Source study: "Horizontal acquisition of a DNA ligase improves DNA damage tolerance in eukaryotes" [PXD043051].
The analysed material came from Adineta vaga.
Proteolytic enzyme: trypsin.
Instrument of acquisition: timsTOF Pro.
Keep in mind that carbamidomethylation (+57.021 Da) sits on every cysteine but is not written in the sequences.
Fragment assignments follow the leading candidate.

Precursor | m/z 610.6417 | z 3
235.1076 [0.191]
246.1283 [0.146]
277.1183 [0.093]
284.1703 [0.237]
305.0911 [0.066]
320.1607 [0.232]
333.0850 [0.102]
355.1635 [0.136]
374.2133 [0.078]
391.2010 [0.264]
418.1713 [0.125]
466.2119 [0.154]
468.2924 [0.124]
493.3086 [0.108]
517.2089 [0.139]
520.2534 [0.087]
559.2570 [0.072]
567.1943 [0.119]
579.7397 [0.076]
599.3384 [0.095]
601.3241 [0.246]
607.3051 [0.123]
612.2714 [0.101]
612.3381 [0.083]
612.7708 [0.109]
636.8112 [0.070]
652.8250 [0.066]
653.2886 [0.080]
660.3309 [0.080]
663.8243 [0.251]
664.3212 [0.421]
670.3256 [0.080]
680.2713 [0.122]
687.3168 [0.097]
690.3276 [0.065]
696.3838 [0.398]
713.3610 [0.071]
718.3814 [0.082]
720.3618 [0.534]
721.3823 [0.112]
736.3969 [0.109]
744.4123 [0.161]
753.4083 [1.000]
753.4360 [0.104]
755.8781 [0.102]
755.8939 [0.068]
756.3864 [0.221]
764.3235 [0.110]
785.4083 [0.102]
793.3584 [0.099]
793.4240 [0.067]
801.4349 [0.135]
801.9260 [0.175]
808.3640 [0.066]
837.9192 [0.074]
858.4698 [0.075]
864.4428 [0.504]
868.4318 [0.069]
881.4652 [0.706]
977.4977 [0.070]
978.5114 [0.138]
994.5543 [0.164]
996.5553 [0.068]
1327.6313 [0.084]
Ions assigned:
y7: 753.4083
y8: 881.4652
y13++: 720.3618
y8-NH3: 864.4428
y6: 696.3838
b4: 391.2010
y12++: 663.8243
y2: 284.1703
b3: 320.1607
int YA: 235.1076
y9: 994.5543
int DCIQ: 517.2089
y4: 468.2924
int GDC: 333.0850
y14++: 755.8781
y5: 599.3384
ID: GVYAIGDCIQGPMLAHK (99%)
PTMs: only the fixed ones; Molecular formula: C80H128N22O23S2; Theoretical neutral mass: 1828.8964 Da; Share of listed intensity explained: 49%; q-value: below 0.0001